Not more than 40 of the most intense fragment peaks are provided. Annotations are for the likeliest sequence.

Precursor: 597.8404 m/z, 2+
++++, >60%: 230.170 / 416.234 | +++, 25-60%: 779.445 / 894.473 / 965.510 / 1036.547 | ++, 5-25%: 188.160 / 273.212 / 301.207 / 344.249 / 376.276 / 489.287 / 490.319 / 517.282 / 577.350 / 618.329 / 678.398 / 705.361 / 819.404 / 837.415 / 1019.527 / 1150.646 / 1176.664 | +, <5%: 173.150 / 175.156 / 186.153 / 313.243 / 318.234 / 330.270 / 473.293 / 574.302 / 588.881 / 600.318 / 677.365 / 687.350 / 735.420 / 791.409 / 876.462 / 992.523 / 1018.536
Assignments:
376.276  y1 +K[TMT6plex]
490.319  y2 +N
577.350  y3 +S
678.398  y4 +T
779.445  y5 +T
894.473  y6 +D
301.207  b1 +[TMT6plex]-A
416.234  b2 +D
517.282  b3 +T
618.329  b4 +T
705.361  b5 +S
819.404  b6 +N
473.293  y2-NH3
876.462  y6-H2O
600.318  b4-H2O
687.350  b5-H2O
273.212  a1
489.287  a3
677.365  a5
791.409  a6
230.170  cleaved tag
Sequence: [TMT6plex]-ADTTSNK[TMT6plex]
Confidence: 99%
Modified residues: a TMT 6/10/11-plex tag on the N-terminus and a TMT 6/10/11-plex tag on K7
Chemical formula: C44[13C]8H89N11[15N]2O18
Calculated mass: 1193.6658 Da
Precursor error: +0.4 ppm
Intensity explained: 68%
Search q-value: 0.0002
Order not fixed by the main ion series: none

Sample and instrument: The sample was obtained from Staphylococcus aureus. Sample details: tmt mix: ticagrelor doses and temperatures (2D thermal proteome profiling). Proteolytic enzyme: trypsin. Mass spectrometer: Q Exactive.